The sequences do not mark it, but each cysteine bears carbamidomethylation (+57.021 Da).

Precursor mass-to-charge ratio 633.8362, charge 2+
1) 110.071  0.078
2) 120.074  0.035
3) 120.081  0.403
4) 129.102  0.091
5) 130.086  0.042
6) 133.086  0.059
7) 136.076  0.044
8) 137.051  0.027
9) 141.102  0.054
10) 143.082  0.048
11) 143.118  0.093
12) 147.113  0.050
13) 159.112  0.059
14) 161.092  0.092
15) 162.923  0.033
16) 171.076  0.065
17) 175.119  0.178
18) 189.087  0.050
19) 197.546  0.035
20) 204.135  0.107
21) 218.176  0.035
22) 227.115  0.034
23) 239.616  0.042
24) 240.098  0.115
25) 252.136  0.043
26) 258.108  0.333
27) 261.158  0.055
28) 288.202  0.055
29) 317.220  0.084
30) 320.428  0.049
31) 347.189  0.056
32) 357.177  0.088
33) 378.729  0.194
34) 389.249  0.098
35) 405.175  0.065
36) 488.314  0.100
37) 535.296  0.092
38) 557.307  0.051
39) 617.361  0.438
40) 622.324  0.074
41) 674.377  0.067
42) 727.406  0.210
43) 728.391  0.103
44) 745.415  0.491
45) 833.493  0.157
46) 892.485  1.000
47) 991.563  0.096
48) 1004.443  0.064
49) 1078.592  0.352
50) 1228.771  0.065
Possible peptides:
- TSSVFQEVTLR, 99%
Modifications: none; Matched intensity: 66%; Source protein: Alpha/beta-tubulin-N-acetyltransferase 9 (NAT9, Q9BTE0); Residues: 166-176; Protein's organism: Homo sapiens
Explained peaks:
120.081	Imm-F
161.092	a2
171.076	b2-H2O
175.119	y1
189.087	b2
258.108	b3-H2O
288.202	y2
357.177	b4-H2O
389.249	y3
405.175	internal FQE
488.314	y4
617.361	y5
727.406	y6-H2O
728.391	y6-NH3
745.415	y6
892.485	y7
991.563	y8
1078.592	y9

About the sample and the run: The sample derives from Homo sapiens. Ions fragmented via HCD.